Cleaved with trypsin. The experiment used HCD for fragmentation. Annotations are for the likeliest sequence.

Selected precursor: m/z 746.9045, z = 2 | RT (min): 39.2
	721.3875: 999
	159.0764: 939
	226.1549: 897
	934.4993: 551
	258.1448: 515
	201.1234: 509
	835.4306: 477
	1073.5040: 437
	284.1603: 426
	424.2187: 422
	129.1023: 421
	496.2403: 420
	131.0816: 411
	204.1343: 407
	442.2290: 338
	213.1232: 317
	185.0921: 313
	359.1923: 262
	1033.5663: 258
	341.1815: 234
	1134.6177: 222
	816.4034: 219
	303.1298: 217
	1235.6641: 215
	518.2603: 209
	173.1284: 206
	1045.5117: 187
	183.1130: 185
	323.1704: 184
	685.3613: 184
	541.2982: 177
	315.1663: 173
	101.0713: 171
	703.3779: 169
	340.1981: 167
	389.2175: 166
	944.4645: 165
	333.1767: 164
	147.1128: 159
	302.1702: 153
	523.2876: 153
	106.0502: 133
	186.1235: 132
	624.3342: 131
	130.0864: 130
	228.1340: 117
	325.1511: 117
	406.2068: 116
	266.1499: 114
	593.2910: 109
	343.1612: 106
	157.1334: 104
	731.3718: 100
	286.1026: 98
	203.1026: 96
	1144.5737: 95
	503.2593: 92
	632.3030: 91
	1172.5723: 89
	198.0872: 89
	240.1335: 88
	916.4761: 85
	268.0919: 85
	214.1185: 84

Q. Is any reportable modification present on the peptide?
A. None.

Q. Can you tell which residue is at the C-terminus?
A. K (lysine).

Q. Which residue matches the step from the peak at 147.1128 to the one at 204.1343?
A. The step is 57.0215; glycine (G) has residue mass 57.0215 and matches it.

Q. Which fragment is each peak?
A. 721.3875 [y6]; 159.0764 [b2]; 226.1549 [internal PK]; 934.4993 [y8]; 258.1448 [b3]; 201.1234 [internal VT]; 835.4306 [y7]; 284.1603 [internal VTT-H2O]; 129.1023 [y1-H2O]; 496.2403 [y4]; 131.0816 [a2]; 204.1343 [y2]; 442.2290 [b5-H2O]; 185.0921 [internal TT-H2O]; 359.1923 [b4]; 1033.5663 [y9]; 341.1815 [b4-H2O]; 1134.6177 [y10]; 1235.6641 [y11]; 518.2603 [internal PKYE]; 173.1284 [internal VT-CO]; 183.1130 [internal VT-H2O]; 541.2982 [b6-H2O]; 315.1663 [y3-H2O]; 340.1981 [internal NPK]; 389.2175 [internal PKY]; 333.1767 [y3]; 147.1128 [y1]; 302.1702 [internal VTT]; 186.1235 [y2-H2O]; 624.3342 [y5]; 130.0864 [y1-NH3]; 203.1026 [internal TT]; 503.2593 [internal NPKY]; 240.1335 [b3-H2O]; 214.1185 [internal VN]

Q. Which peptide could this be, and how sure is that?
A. SAVTTVVNPKYEGK, probability 99%